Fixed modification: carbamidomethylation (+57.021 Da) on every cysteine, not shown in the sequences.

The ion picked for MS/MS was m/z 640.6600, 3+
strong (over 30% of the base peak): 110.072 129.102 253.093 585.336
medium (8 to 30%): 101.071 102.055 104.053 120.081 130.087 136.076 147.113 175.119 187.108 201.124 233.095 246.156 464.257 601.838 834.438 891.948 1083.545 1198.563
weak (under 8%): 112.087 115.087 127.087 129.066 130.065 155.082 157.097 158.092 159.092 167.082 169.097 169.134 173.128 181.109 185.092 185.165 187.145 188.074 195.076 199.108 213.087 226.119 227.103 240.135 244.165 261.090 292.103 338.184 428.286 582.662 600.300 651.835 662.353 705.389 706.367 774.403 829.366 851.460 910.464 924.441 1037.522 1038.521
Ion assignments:
y(1) +R: 175.119
y(2) +A: 246.156
y(5) +PLE: 585.336
y(8)++ +ARD: 464.257
y(12)++: 662.353
y(16)++: 834.438
y(17)++ +N[+0.9840]: 891.948
b(2) +HN[+0.9840]: 253.093
y(1)-NH3: 158.092
b(3)-H2O: 292.103
internal PG-CO: 127.087
internal PG: 155.082
internal SP-CO: 157.097
internal SP-H2O: 167.082
internal SL-CO: 173.128
internal SP: 185.092
internal SL: 201.124
internal DP: 213.087
imm E: 102.055
imm H: 110.072
imm R-NH3: 112.087
Putative peptide: HN[+0.9840]GSLSPGLEARDPLEAR, probability 0.90
Modified residues: deamidation on N2
Theoretical neutral mass: 1918.9497 Da
Bonds covered: 7 of 17
Protein match: 182 kDa tankyrase-1-binding protein (TNKS1BP1, Q9C0C2)
Protein positions: 1380-1397
Taxon: Homo sapiens
Precursor neutral mass: 1918.958 Da

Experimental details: The material is from Homo sapiens. Breast tumor biopsy proteomes were interpreted against reference proteome profiles of primary mammary fibroblasts (quiescent, TGFβ- or IL-1β-treated) and of a breast carcinoma cell line. This dataset holds the reference profile of untreated ZR-75-1 breast cancer cells, cytoplasmic fraction, analysed by label-free shotgun proteomics. Proteolytic enzyme: trypsin. The peptide ions were fragmented by HCD.